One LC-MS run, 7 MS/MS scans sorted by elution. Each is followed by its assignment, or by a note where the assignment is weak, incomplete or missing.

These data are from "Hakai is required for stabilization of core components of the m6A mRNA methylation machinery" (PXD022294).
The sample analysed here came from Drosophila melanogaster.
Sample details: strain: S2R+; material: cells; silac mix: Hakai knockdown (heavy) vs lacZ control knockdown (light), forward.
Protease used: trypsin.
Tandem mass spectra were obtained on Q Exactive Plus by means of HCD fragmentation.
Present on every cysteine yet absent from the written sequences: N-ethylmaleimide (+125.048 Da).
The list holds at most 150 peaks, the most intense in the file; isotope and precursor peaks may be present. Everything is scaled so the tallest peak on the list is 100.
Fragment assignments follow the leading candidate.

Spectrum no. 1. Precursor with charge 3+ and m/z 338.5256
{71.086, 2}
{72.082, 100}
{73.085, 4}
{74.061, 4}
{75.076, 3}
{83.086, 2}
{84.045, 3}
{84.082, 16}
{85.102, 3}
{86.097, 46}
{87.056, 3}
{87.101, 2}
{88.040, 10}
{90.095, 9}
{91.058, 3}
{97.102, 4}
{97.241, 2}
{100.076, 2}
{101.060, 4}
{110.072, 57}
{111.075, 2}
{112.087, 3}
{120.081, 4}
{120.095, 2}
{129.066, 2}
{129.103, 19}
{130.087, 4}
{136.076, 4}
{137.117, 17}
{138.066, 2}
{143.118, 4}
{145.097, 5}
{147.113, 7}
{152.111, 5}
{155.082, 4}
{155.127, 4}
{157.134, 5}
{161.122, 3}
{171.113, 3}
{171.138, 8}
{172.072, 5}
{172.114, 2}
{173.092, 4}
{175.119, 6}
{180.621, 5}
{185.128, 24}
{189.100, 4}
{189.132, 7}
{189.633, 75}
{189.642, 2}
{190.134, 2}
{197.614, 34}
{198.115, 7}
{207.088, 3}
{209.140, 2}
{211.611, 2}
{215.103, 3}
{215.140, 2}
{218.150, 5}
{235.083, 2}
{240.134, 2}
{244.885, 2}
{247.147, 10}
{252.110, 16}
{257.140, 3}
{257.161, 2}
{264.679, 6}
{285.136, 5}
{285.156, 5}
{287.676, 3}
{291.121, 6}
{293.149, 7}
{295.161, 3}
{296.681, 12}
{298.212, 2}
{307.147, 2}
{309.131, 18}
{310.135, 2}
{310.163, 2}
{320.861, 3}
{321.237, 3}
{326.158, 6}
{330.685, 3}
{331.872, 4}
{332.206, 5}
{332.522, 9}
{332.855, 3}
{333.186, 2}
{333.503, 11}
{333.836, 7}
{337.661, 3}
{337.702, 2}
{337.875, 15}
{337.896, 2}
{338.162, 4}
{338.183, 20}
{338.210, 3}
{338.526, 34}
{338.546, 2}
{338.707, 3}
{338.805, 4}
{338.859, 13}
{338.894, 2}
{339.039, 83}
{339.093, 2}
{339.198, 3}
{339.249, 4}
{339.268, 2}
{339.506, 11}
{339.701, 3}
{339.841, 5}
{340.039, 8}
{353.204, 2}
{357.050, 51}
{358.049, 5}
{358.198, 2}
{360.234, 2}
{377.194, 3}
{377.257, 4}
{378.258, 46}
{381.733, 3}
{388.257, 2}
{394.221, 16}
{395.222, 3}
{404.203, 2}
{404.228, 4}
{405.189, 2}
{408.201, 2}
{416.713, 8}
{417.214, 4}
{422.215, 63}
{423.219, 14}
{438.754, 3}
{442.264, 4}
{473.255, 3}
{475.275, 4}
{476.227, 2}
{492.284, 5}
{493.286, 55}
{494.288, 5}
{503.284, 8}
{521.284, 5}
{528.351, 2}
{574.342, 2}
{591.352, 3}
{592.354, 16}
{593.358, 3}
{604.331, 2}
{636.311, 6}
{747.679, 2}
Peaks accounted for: -
Ranked matches: no reliable match

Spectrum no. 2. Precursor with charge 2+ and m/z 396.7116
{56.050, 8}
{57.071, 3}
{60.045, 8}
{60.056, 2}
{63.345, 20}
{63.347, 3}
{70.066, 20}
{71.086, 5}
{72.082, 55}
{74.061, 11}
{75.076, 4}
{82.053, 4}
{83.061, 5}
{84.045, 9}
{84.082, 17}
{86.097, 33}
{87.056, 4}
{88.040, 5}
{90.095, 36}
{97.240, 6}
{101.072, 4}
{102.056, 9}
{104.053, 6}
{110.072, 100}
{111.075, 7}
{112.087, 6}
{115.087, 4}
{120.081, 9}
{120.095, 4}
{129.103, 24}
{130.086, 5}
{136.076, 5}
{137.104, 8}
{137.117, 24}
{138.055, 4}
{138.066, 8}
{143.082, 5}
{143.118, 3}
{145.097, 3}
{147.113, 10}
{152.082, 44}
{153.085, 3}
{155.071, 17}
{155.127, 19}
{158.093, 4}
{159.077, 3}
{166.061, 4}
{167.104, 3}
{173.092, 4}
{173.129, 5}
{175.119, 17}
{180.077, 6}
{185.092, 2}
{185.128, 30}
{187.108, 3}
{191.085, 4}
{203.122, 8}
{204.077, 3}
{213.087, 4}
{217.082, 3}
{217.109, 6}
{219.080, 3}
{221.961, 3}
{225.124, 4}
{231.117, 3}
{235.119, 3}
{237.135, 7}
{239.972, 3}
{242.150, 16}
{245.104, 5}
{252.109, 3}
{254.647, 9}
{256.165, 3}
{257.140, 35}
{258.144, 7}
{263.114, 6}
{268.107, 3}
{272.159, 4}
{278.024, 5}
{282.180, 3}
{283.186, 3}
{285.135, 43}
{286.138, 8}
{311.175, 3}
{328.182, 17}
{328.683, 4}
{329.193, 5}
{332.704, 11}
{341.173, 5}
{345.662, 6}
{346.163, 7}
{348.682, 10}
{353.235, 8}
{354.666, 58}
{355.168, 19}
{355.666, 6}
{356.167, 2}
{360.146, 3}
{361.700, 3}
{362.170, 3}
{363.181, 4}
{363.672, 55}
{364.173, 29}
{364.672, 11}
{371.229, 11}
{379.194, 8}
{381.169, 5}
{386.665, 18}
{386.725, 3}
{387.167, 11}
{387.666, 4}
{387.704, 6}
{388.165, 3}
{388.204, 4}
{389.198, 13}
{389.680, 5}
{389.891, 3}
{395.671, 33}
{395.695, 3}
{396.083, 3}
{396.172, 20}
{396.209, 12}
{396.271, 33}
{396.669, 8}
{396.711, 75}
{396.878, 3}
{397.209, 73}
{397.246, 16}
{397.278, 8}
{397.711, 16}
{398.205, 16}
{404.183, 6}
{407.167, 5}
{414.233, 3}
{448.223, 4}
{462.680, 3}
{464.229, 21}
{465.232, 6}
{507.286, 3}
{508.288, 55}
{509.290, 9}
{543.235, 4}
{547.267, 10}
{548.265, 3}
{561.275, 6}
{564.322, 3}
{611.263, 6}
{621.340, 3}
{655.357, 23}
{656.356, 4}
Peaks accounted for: -
Ranked matches: no reliable match

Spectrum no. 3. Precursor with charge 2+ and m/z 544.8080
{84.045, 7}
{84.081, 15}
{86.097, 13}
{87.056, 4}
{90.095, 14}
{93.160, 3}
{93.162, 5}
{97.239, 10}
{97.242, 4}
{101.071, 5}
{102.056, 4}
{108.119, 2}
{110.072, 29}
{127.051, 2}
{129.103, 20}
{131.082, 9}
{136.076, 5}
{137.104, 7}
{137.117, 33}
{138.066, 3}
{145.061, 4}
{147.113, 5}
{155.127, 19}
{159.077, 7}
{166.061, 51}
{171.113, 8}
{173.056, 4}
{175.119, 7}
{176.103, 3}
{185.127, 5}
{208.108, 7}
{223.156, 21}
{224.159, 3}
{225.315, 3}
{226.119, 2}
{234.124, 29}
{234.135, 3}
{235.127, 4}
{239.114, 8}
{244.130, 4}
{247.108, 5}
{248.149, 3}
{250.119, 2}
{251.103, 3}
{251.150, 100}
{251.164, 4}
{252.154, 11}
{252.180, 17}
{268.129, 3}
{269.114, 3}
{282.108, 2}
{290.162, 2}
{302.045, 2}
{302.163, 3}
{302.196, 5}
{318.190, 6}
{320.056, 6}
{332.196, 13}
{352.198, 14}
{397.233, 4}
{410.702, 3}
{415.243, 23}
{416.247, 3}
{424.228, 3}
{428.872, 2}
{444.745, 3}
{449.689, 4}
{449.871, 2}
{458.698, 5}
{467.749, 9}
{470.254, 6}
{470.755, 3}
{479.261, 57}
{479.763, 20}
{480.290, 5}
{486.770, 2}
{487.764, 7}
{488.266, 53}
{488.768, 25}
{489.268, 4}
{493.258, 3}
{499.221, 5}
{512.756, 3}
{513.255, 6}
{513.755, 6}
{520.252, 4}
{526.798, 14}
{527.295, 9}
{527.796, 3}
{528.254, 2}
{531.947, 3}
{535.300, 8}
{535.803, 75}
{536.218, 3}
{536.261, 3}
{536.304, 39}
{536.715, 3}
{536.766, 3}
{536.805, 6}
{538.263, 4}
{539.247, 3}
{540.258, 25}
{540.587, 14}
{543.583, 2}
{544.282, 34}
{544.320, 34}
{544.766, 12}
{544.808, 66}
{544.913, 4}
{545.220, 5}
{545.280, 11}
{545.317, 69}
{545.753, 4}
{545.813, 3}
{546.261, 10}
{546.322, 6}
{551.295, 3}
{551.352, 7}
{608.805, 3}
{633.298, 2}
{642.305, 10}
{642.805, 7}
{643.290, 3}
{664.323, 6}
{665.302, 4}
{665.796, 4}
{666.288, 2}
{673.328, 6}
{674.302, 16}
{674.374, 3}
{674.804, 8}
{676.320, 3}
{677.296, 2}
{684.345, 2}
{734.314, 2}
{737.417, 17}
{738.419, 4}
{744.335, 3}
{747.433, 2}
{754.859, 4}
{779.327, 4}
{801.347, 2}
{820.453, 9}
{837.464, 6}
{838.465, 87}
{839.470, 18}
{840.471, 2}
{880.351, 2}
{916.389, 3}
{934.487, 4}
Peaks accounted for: -
Ranked matches: no reliable match

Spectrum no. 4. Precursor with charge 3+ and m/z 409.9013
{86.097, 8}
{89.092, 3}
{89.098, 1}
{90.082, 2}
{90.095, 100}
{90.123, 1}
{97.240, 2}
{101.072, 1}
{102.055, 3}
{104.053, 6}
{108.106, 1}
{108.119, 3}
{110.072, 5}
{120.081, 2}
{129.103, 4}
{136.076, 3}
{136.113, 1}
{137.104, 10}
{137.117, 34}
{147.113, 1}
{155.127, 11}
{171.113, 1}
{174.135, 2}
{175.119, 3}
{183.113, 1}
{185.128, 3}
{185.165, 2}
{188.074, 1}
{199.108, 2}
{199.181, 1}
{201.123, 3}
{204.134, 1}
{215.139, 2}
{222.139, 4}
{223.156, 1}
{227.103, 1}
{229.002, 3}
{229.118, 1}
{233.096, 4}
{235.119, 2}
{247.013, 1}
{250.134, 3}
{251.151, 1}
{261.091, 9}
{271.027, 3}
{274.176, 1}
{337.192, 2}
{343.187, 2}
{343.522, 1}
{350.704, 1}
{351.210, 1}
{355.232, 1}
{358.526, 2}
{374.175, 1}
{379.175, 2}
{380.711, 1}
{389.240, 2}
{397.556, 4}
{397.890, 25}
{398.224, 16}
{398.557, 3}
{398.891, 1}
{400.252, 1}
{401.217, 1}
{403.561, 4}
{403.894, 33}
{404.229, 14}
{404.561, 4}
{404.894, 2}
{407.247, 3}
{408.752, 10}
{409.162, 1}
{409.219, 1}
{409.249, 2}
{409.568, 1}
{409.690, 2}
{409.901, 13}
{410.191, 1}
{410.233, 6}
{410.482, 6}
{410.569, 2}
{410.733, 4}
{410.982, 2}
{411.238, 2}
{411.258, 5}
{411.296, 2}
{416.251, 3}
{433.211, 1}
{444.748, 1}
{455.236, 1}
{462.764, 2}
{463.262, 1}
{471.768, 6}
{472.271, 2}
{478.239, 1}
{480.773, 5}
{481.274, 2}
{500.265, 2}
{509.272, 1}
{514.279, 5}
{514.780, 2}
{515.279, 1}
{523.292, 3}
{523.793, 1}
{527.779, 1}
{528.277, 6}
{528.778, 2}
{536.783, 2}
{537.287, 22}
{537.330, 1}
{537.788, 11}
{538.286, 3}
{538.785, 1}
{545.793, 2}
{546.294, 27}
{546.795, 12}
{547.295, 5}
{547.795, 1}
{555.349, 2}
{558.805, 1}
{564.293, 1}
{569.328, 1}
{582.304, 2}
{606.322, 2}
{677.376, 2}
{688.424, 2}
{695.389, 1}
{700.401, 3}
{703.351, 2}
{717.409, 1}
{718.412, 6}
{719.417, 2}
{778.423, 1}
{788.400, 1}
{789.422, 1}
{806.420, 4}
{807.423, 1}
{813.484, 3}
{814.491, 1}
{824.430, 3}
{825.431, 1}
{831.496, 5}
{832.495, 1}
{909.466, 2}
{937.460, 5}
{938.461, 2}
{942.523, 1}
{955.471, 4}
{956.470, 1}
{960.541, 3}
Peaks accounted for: -
Ranked matches: not identified

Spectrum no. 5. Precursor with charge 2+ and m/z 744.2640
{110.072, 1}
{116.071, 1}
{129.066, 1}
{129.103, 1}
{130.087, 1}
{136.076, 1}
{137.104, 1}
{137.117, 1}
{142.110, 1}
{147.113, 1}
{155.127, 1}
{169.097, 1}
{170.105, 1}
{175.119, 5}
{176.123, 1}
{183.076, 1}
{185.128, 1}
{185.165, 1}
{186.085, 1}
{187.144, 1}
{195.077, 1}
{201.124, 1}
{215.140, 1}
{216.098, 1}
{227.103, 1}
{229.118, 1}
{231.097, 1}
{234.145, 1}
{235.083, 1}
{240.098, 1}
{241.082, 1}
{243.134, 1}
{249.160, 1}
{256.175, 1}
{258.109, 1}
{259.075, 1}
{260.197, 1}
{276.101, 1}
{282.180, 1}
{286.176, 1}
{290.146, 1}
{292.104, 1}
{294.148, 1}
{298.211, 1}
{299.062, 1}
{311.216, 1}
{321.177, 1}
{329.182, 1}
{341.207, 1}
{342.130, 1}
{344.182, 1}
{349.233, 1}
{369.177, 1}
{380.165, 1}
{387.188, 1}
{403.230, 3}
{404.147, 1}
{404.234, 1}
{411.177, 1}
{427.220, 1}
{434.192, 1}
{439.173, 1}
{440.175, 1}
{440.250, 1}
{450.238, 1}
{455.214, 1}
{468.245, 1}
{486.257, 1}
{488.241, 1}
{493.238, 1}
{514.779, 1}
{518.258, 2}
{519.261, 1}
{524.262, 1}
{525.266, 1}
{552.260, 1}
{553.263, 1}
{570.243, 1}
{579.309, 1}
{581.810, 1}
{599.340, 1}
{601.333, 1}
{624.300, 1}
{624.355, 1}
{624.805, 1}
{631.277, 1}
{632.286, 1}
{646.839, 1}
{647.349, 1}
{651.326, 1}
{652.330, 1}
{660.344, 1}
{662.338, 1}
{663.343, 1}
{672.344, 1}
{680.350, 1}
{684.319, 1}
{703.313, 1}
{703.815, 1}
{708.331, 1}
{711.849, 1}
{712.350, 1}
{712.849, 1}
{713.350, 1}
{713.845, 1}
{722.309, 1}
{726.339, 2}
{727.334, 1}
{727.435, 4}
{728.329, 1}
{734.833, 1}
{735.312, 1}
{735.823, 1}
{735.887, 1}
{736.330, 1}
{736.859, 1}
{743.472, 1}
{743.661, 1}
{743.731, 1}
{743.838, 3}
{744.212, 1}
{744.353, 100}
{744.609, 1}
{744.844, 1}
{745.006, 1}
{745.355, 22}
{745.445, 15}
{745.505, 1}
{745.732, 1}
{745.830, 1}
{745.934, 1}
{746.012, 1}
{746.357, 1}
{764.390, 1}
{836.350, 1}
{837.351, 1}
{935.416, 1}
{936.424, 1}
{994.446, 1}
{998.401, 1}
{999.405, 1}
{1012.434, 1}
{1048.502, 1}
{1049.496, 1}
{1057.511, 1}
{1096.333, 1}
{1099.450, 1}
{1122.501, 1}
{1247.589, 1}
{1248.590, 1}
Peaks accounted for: -
Ranked matches: no peptide assigned

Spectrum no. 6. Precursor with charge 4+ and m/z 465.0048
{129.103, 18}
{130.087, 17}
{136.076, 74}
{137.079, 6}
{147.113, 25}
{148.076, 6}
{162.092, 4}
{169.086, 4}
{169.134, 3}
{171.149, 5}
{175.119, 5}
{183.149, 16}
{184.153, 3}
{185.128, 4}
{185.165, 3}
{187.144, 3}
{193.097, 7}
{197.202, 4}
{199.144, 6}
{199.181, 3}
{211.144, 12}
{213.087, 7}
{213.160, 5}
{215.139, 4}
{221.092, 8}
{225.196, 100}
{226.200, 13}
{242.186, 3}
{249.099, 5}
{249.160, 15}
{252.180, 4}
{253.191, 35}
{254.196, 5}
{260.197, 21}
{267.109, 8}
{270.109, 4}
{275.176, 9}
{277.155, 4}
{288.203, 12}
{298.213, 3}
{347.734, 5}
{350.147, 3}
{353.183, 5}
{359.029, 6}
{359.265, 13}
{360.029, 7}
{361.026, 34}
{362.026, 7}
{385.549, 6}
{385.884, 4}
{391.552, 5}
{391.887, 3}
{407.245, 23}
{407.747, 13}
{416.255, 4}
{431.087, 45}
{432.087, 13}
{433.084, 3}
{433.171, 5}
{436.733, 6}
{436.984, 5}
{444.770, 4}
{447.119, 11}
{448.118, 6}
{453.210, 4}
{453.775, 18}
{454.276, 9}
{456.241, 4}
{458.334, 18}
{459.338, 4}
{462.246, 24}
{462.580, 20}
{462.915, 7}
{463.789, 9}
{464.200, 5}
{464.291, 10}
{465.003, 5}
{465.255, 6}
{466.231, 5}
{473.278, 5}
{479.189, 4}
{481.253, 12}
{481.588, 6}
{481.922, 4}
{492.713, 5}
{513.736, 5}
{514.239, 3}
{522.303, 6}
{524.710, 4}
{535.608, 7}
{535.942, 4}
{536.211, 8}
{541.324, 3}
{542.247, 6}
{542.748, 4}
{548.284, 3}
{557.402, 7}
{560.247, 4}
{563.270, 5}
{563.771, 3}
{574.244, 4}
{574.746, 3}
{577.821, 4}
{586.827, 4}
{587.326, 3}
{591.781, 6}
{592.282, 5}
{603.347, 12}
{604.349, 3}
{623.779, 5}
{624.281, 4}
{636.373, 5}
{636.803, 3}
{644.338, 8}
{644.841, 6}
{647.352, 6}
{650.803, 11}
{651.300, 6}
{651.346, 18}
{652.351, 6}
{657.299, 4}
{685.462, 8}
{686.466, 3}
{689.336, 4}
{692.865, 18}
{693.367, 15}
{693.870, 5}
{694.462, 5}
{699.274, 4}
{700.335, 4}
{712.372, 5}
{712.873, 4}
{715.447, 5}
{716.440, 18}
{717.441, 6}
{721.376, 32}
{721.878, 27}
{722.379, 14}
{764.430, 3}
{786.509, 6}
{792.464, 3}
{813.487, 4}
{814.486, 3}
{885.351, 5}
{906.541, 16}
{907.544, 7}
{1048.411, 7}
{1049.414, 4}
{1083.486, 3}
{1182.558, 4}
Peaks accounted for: -
Ranked matches: none found

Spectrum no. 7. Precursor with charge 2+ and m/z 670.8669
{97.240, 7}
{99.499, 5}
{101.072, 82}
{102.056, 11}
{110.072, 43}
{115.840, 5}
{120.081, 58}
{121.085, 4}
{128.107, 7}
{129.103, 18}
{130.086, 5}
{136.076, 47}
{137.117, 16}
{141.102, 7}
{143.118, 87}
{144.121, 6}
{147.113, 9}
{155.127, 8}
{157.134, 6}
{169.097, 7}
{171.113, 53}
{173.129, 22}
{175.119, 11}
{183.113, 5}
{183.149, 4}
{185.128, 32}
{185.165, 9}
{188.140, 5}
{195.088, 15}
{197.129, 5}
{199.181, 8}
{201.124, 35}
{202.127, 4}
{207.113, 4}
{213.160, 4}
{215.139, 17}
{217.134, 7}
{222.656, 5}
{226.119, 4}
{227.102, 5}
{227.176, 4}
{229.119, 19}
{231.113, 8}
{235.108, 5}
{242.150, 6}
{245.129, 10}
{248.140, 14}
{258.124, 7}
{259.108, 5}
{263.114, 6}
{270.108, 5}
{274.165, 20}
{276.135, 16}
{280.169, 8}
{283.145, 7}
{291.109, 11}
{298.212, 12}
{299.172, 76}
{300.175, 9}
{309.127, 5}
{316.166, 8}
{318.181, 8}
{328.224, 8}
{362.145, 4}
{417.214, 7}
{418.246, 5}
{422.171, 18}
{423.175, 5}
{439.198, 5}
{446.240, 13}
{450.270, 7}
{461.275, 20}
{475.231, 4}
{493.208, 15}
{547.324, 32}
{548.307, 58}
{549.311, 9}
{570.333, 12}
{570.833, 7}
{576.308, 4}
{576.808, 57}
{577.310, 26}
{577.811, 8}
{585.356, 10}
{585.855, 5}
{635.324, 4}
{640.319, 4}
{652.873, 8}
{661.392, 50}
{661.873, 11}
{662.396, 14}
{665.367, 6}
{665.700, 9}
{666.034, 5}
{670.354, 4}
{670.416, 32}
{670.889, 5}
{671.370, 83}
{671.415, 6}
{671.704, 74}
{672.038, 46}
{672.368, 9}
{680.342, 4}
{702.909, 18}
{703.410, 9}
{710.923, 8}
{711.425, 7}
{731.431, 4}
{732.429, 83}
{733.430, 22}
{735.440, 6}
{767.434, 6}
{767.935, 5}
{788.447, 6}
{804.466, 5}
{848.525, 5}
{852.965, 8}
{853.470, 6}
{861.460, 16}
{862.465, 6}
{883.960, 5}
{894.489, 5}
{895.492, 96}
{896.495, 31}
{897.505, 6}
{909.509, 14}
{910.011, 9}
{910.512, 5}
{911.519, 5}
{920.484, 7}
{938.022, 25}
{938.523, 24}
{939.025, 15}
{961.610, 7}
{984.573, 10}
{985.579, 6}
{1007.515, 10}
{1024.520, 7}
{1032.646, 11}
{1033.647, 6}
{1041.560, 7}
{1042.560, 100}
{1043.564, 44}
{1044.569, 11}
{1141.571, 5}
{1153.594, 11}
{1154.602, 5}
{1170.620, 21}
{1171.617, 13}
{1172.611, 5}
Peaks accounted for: -
Ranked matches: no peptide assigned